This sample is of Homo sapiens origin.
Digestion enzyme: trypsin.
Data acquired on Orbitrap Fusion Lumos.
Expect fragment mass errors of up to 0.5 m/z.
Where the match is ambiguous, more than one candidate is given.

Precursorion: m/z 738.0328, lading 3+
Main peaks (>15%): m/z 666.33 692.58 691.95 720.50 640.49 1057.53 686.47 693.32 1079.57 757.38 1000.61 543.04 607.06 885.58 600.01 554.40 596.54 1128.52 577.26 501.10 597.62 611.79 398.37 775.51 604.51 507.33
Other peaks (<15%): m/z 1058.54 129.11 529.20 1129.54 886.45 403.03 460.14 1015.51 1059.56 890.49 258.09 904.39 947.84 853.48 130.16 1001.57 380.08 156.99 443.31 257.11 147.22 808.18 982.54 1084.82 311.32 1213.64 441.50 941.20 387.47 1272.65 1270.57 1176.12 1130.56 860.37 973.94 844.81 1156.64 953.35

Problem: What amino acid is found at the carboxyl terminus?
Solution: It is lysine (K).

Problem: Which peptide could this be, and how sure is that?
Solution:
1. EREGTLAQQAAGPQGEEALEK - 99%

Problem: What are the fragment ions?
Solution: 147.22 y1+ +K; 775.51 y7+; 1000.61 y9+ +PQ; 501.10 y9++; 1057.53 y10+ +G; 1128.52 y11+ +A; 686.47 b6+; 885.58 b8+ +AQ; 507.33 b9++ +Q; 543.04 b10++ +A; 607.06 b12++ +AG; 982.54 y9-H2O+; 387.47 a3+; 443.31 y4-NH3+ or b8++; 757.38 b7+ or y7-H2O+; 886.45 b8+ isotope; 1001.57 y9+ isotope; 1058.54 y10+ isotope; 1129.54 y11+ isotope